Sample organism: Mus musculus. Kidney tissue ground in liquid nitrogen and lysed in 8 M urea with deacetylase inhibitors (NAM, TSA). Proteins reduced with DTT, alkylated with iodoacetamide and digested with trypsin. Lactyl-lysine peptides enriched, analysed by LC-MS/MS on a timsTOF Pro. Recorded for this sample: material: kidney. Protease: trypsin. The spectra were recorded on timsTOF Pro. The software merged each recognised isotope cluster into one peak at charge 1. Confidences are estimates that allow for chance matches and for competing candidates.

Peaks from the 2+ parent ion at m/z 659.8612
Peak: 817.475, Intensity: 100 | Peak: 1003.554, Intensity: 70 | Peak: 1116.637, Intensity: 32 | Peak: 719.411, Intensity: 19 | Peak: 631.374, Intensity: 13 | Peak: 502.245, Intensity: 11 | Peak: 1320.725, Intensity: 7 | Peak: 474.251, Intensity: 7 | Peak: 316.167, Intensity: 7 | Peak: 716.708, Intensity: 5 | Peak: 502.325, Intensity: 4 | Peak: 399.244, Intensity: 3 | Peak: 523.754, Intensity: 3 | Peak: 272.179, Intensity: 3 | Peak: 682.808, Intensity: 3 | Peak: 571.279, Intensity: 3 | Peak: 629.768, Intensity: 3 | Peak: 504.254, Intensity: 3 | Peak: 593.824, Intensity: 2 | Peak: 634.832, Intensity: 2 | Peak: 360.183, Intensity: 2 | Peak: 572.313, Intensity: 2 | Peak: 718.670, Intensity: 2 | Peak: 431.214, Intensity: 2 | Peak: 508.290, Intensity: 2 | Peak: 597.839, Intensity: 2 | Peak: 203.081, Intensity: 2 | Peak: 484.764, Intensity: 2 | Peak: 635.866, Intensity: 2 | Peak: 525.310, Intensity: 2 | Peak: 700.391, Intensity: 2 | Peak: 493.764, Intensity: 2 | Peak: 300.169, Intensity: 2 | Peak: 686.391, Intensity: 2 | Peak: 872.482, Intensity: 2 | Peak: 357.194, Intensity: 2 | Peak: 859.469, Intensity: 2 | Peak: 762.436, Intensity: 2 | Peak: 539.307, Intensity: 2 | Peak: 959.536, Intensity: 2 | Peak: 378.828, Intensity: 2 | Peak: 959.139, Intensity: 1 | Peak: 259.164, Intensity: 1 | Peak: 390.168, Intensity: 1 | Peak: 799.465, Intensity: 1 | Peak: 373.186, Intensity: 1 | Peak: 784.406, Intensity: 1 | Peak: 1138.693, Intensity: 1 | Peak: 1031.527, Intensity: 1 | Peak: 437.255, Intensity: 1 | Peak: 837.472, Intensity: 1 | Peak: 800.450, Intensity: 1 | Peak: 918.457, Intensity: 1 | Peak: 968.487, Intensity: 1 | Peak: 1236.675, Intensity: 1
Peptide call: AMLWVSEK[hydroxyisobutyryl]LR
Conf.: probable
Theoretical neutral mass: 1317.7115 Da
Mass error: -2.8 ppm
Bond coverage: 5 of 9
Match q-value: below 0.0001
Annotated peaks: 631.37: y4; 817.48: y6; 1003.55: y7; 1116.64: y8; 203.08: b2; 316.17: b3; 502.25: b4; 1031.53: b8; 700.39: y5-H2O; 799.47: y6-H2O; 800.45: y6-NH3; 493.76: y7-NH3++; 474.25: a4; 300.17: internal LW; 373.19: internal WVS; 431.21: internal SEK[hydroxyisobutyryl]